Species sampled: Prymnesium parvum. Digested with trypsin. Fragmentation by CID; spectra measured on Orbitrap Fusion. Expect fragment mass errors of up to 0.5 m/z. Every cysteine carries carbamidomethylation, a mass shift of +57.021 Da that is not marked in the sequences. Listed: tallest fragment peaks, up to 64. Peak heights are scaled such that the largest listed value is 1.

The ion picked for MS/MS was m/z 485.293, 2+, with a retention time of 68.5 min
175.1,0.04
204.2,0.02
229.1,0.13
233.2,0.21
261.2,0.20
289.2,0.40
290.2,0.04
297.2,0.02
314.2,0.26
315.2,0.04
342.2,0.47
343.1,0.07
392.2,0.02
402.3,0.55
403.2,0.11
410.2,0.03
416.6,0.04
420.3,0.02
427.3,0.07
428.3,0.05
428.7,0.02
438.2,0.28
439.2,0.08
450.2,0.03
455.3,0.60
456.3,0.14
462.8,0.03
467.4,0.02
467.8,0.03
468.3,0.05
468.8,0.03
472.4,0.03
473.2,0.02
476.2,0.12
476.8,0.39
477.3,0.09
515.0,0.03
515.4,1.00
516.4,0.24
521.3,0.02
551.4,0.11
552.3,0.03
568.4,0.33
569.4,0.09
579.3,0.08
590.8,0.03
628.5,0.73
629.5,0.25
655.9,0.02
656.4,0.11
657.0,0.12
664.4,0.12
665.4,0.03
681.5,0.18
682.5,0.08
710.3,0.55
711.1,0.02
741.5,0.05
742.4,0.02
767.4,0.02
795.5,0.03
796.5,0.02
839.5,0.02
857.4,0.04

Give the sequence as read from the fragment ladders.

For the precursor at m/z 485.293 in charge state 2+, the neutral mass is 968.571 Da.

y series from the C-terminal end, starting value H2O + H+ (19.018):
y1 175.1: +156.1 = R
y2 289.2: +114.1 = N
y3 402.3: +113.1 = L/I
y4 515.4: +113.1 = L/I
y5 628.5: +113.1 = L/I
y6 741.5: +113.0 = L/I
MH+ exceeds the last y ion by 228.1, corresponding to tentatively D + L/I, or E + V, or M + P, or N + N, order unknown

With a proton (1.007) as the starting point, the b ladder from the N-terminus reads:
b 229.1: +228.1 = tentatively D + L/I, or E + V, or M + P, or N + N, order unknown
b 342.2: +113.1 = L/I
b 455.3: +113.1 = L/I
b 568.4: +113.1 = L/I
b 681.5: +113.1 = L/I
b 795.5: +114.0 = N
What remains between the final b ion and the whole peptide (MH+, less water)? 156.1 = R

Together the steps give [gap 228.1]LLLLNR, with each open stretch written as its mass. Any L could be I.

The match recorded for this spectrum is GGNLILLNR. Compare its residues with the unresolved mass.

Gap 228.1 -> GGN (228.086)
Total: 968.577 Da calculated, 968.571 Da from the precursor.

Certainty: secure, 99%
Ion assignments: 175.1 = y1, 289.2 = y2, 402.3 = y3, 515.4 = y4, 628.5 = y5, 741.5 = y6, 229.1 = b3, 342.2 = b4, 455.3 = b5, 568.4 = b6, 681.5 = b7, 795.5 = b8, 438.2 = b5-NH3, 551.4 = b6-NH3, 664.4 = b7-NH3, 314.2 = a4, 427.3 = a5, 476.8 = prec-H2O²⁺, 403.2 = y3+i, 439.2 = b5-NH3+i, 456.3 = b5+i, 516.4 = y4+i, 552.3 = b6-NH3+i, 569.4 = b6+i, 629.5 = y5+i, 665.4 = b7-NH3+i, 682.5 = b7+i, 742.4 = y6+i, 796.5 = b8+i